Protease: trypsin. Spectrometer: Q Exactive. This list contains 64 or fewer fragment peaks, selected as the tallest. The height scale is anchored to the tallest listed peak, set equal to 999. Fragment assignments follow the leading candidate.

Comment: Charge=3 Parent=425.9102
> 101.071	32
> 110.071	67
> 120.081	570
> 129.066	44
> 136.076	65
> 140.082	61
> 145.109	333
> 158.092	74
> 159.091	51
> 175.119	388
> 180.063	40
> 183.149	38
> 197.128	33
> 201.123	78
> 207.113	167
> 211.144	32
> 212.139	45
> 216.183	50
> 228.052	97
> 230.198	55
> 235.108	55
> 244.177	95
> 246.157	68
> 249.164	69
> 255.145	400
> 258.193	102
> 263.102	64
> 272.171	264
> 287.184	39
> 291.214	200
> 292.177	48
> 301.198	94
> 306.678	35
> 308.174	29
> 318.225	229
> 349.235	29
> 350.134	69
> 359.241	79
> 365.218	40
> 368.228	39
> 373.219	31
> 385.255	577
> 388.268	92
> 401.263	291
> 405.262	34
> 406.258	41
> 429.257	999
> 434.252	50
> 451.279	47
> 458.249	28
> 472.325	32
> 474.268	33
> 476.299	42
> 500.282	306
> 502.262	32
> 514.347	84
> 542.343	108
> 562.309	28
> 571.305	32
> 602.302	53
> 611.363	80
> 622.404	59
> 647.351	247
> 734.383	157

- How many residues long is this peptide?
  It has 10 residues.

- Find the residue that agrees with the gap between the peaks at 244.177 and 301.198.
  The spacing comes out at 57.021. That corresponds to glycine (G), residue mass 57.021.

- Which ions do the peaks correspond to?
  175.119 y1+; 272.171 y2+; 385.255 y3+; 500.282 y4+; 647.351 y5+; 734.383 y6+; 244.177 b1+; 301.198 b2+; 429.257 b3+; 542.343 b4+; 158.092 y1-NH3+; 255.145 y2-NH3+; 368.228 y3-NH3+; 611.363 b5-H2O+; 216.183 a1+; 401.263 a3+; 514.347 a4+; 183.149 internal LP-CO; 201.123 internal IS; 207.113 internal SF-CO; 211.144 internal LP; 235.108 internal SF; 263.102 internal FD; 350.134 internal SFD; 101.071 Imm-Q; 120.081 Imm-F; 145.109 whole tag

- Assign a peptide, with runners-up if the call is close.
  [+144.1021]-VGQISFDLPR (0.99)